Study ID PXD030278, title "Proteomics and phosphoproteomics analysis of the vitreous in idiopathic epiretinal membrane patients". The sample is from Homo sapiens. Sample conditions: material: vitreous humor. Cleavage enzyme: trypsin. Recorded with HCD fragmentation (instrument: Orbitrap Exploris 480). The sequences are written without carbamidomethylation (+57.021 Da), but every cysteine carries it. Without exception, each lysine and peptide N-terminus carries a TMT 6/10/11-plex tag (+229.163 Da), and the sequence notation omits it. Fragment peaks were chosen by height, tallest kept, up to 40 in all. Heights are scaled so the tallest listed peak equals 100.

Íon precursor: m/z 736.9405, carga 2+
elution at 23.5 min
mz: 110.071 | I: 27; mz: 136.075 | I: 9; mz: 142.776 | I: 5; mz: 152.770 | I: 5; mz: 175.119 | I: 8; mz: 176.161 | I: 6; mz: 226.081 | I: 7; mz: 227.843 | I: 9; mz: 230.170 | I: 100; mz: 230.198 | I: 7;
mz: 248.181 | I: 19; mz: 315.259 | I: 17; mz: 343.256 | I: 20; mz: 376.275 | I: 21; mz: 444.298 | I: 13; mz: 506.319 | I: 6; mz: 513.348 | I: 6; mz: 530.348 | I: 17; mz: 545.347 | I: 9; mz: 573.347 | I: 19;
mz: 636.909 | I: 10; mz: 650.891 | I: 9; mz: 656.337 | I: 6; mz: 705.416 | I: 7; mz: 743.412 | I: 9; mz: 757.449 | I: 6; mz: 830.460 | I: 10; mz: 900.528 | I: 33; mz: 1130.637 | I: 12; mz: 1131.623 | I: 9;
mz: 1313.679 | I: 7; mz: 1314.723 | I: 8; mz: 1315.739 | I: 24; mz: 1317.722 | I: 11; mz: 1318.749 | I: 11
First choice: LTEP(+15.99)GSIKGP
Probability correct: 75%
Could also be: another sequence or form, 25%
Measured neutral mass: 1471.866 Da
Fragment ions: tag ion 230.170; a1 315.259; b1 343.256; b2 444.298; y3 530.348; a3 545.347; b3 573.347; b8++ 650.891; b5 743.412; b6 830.460; y7 900.528; y9 1130.637